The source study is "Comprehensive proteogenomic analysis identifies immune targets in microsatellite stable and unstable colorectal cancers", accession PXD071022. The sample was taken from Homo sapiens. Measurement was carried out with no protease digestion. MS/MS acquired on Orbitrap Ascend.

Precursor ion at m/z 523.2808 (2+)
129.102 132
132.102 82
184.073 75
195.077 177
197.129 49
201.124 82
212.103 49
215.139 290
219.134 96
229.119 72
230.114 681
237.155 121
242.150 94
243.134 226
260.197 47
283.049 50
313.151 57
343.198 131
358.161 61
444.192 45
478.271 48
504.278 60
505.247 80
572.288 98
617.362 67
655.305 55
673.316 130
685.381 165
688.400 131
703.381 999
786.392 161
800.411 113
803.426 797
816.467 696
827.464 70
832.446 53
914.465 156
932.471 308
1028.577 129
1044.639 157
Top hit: LEDAIRTDL
Conf.: 0.99
Mods: none
Elemental formula: C44H76N12O17
Precursor mass error: +1.8 ppm
Bond coverage: 6 of 8
Protein: Growth hormone-regulated TBC protein 1 (GRTP1, Q5TC63)
Measured neutral mass: 1044.547 Da
Peak labels: 132.102 y1, 504.278 y4, 617.362 y5, 688.400 y6, 803.426 y7, 932.471 y8, 243.134 b2, 358.161 b3, 914.465 b8, 229.119 y2-18, 215.139 a2
Likely also present: TQLPQSMKI (2+), giving 230.114 b2, 260.197 y2, 343.198 b3, 478.271 y4, 703.381 y6, 816.467 y7